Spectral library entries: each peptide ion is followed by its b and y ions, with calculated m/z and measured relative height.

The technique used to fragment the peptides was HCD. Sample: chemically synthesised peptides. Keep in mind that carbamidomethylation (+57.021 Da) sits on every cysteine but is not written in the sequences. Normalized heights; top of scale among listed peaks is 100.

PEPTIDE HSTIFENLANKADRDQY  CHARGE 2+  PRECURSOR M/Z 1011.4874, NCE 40
182.081,3 (y_1)
225.098,100 (b_2)
326.146,23 (b_3)
439.230,13 (b_4)
581.268,64 (y_4)
586.298,8 (b_5)
696.295,10 (y_5)
715.341,7 (b_6)
767.332,18 (y_6)
829.384,5 (b_7)
895.427,11 (y_7)
1009.470,18 (y_8)
1080.507,29 (y_9)
1127.548,4 (b_10)
1193.591,14 (y_10)
1307.634,23 (y_11)
1436.676,15 (y_12)
1583.745,23 (y_13)
1696.829,5 (y_14)
1797.877,5 (y_15)
1884.909,6 (y_16)

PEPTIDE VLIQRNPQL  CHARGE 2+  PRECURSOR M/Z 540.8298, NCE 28
132.102,3 (y_1)
213.160,85 (b_2)
260.160,2 (y_2)
326.244,8 (b_3)
357.213,25 (y_3)
362.727,7 (b_6++)
378.212,2 (y_6++)
411.253,7 (b_7++)
434.754,28 (y_7++)
454.302,2 (b_4)
471.256,3 (y_4)
475.283,11 (b_8++)
491.296,5 (y_8++)
627.357,27 (y_5)
724.446,48 (b_6)
755.416,78 (y_6)
868.500,100 (y_7)
949.558,5 (b_8)
981.584,11 (y_8)

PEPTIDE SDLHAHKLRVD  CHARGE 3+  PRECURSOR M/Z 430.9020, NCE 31
134.045,2 (y_1)
195.111,3 (y_3++)
203.066,27 (b_2)
233.113,1 (y_2)
315.700,14 (y_5++)
316.150,2 (b_3)
331.156,4 (b_6++)
384.230,19 (y_6++)
389.214,12 (y_3)
395.204,8 (b_7++)
419.748,32 (y_7++)
451.746,2 (b_8++)
453.209,7 (b_4)
488.278,100 (y_8++)
502.298,54 (y_4)
524.246,7 (b_5)
529.796,2 (b_9++)
544.820,85 (y_9++)
602.333,61 (y_10++)
630.393,36 (y_5)
661.305,3 (b_6)
767.452,30 (y_6)
838.489,27 (y_7)
975.548,1 (y_8)

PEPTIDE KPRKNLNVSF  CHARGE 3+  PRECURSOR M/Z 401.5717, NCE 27
166.086,100 (y_1)
253.118,29 (y_2)
369.243,2 (b_6++)
426.264,22 (b_7++)
475.798,68 (b_8++)
519.314,88 (b_9++)
537.806,2 (y_9++)
737.478,2 (b_6)
851.521,2 (b_7)

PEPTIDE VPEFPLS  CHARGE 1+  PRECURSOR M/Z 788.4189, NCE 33
197.128,31 (b_2)
219.134,7 (y_2)
316.187,100 (y_3)
326.171,86 (b_3)
463.255,35 (y_4)
473.239,52 (b_4)
570.292,8 (b_5)
683.376,8 (b_6)
689.350,21 (y_6)

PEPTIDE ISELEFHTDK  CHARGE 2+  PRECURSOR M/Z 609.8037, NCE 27
147.113,9 (y_1)
201.123,42 (b_2)
262.140,8 (y_2)
330.166,29 (b_3)
363.187,18 (y_3)
388.682,1 (y_6++)
443.250,8 (b_4)
445.224,9 (y_7++)
500.246,21 (y_4)
509.746,27 (y_8++)
553.262,100 (y_9++)
572.293,4 (b_5)
647.315,40 (y_5)
719.361,2 (b_6)
776.357,56 (y_6)
856.420,6 (b_7)
889.441,56 (y_7)
957.468,3 (b_8)
1018.484,60 (y_8)
1072.495,6 (b_9)
1105.516,90 (y_9)

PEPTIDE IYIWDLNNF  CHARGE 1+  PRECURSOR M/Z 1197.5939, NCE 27
277.155,100 (b_2)
280.129,12 (y_2)
390.239,69 (b_3)
394.172,15 (y_3)
507.256,13 (y_4)
576.318,25 (b_4)
622.283,9 (y_5)
691.345,92 (b_5)
804.429,32 (b_6)
808.362,27 (y_6)
918.472,15 (b_7)
921.446,7 (y_7)
1032.515,17 (b_8)

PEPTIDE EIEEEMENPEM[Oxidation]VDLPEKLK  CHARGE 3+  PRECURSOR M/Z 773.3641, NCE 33
147.113,11 (y_1)
243.134,31 (b_2)
260.197,15 (y_2)
307.697,8 (y_5++)
364.239,6 (y_6++)
372.177,9 (b_3)
388.292,14 (y_3)
421.753,2 (y_7++)
471.287,2 (y_8++)
517.334,5 (y_4)
544.805,3 (y_9++)
614.387,100 (y_5)
630.262,2 (b_5)
657.852,55 (y_11++)
714.874,16 (y_12++)
727.471,54 (y_6)
779.395,8 (y_13++)
842.498,53 (y_7)
844.915,17 (y_14++)
909.437,13 (y_15++)
941.567,39 (y_8)
973.958,6 (y_16++)
1038.479,12 (y_17++)
1088.602,10 (y_9)
1314.697,22 (y_11)
1428.740,3 (y_12)

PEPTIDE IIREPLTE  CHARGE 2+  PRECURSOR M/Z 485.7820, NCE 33
148.060,58 (y_1)
227.175,5 (b_2)
249.108,65 (y_2)
256.663,5 (b_4++)
305.190,15 (b_5++)
361.732,2 (b_6++)
383.277,12 (b_3)
412.255,7 (b_7++)
459.245,2 (y_4)
512.319,33 (b_4)
609.372,30 (b_5)
722.456,100 (b_6)
744.389,27 (y_6)
823.504,17 (b_7)
857.473,13 (y_7)

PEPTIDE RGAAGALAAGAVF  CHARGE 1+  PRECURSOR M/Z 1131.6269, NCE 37
214.130,47 (b_2)
265.155,53 (y_2)
285.167,59 (b_3)
413.226,59 (b_5)
484.263,100 (b_6)
597.347,65 (b_7)
668.384,76 (b_8)
739.421,41 (b_9)
796.442,71 (b_10)
867.480,94 (b_11)
966.548,94 (b_12)

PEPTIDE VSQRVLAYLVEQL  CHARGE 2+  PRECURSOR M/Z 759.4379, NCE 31
132.102,13 (y_1)
260.160,50 (y_2)
377.732,4 (b_7++)
389.203,19 (y_3)
459.264,32 (b_8++)
471.267,11 (b_4)
488.271,6 (y_4)
515.806,38 (b_9++)
565.340,7 (b_10++)
570.336,8 (b_5)
601.356,5 (y_5)
602.358,3 (y_10++)
629.861,3 (b_11++)
683.420,26 (b_6)
754.457,43 (b_7)
917.520,85 (b_8)
1030.604,100 (b_9)
1129.673,87 (b_10)
1258.715,64 (b_11)

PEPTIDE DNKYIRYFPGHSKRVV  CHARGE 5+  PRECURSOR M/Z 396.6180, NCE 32
118.086,3 (y_1)
217.155,2 (y_2)
230.077,7 (b_2)
242.485,4 (y_6+++)
264.145,2 (b_6+++)
293.843,7 (y_8+++)
294.695,8 (y_5++)
363.224,51 (y_6++)
373.256,12 (y_3)
391.735,61 (y_7++)
395.714,37 (b_6++)
397.221,5 (y_10+++)
440.262,90 (y_8++)
449.254,10 (y_11+++)
477.246,6 (b_7++)
486.949,18 (y_12+++)
501.351,25 (y_4)
513.796,3 (y_9++)
521.235,5 (b_4)
541.304,17 (y_13+++)
550.780,3 (b_8++)
584.002,3 (y_14+++)
588.383,100 (y_5)
595.327,2 (y_10++)
725.442,9 (y_6)
729.920,3 (y_12++)
782.463,17 (y_7)
790.421,3 (b_6)
879.516,2 (y_8)

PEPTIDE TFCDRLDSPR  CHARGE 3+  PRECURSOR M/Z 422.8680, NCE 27
175.119,2 (y_1)
249.123,3 (b_2)
359.204,10 (y_3)
372.212,5 (y_6++)
429.725,8 (y_7++)
509.740,100 (y_8++)
583.275,37 (y_9++)
587.315,1 (y_5)